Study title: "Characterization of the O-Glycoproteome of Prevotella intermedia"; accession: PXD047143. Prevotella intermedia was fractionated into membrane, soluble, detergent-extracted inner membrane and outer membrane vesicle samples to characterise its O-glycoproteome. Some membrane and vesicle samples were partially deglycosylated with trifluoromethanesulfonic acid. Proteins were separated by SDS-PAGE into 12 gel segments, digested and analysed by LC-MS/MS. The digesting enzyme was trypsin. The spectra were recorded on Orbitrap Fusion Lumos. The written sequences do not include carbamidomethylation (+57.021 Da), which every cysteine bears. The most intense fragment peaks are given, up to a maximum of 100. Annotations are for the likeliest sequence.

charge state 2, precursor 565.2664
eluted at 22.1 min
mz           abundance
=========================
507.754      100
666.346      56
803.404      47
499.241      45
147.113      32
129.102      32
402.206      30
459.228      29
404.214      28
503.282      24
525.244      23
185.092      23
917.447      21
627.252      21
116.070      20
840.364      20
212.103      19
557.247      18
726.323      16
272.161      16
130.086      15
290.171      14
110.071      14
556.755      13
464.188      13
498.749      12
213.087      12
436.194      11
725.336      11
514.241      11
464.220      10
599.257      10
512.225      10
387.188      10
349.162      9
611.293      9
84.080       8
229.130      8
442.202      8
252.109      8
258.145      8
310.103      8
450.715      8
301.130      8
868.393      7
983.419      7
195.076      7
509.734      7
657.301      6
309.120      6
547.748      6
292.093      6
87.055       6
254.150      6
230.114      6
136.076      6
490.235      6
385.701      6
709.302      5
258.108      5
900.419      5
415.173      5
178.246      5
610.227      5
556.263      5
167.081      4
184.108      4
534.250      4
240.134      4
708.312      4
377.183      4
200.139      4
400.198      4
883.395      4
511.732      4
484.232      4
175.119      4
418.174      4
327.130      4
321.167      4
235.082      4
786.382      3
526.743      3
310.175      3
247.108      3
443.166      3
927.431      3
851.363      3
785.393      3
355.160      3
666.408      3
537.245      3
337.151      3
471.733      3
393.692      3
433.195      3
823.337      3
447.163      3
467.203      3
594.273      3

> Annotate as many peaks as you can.
147.113 y1 +K, 290.171 y2 +E(me), 404.214 y3 +N, 503.282 y4 +V, 666.346 y5 +Y, 803.404 y6 +H, 402.206 y6^2, 917.447 y7 +N, 459.228 y7^2, 507.754 y8^2 +P, 213.087 b2 +DP, 327.130 b3 +N, 464.188 b4 +H, 627.252 b5 +Y, 726.323 b6 +V, 840.364 b7 +N, 983.419 b8 +E(me), 129.102 y1-H2O, 130.086 y1-NH3, 272.161 y2-H2O, 387.188 y3-NH3, 785.393 y6-H2O, 786.382 y6-NH3, 393.692 y6-NH3^2, 900.419 y7-NH3, 450.715 y7-NH3^2, 498.749 y8-H2O^2, 499.241 y8-NH3^2, 195.076 b2-H2O, 309.120 b3-H2O, 310.103 b3-NH3, 447.163 b4-NH3, 610.227 b5-NH3, 708.312 b6-H2O, 823.337 b7-NH3, 185.092 a2, 436.194 a4, 599.257 a5, 556.263 precursor-H2O^2, 556.755 precursor-NH3^2, 184.108 PN-CO internal, 212.103 PN internal, 230.114 NE(me)-CO internal, 252.109 NH internal, 258.108 NE(me) internal, 301.130 HY internal, 349.162 PNH internal, 377.183 YVN internal, 400.198 HYV internal, 415.173 NHY internal, 512.225 PNHY internal, 514.241 NHYV internal, 611.293 PNHYV internal, 725.336 PNHYVN internal, 84.080 imm. K-NH3, 87.055 imm. N, 110.071 imm. H, 136.076 imm. Y

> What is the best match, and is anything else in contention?
DPNHYVNE(me)K
Est. probability: 90%

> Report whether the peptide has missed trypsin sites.
Missed cleavages: none.

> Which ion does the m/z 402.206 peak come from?
m/z: 402.206 | Ion: y6^2 | Description: the last 6 residues (HYVNEK), charge 2+

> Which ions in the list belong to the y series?
y1, y2, y3, y4, y5, y6, y7 and y8.

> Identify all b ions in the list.
b2, b3, b4, b5, b6, b7 and b8.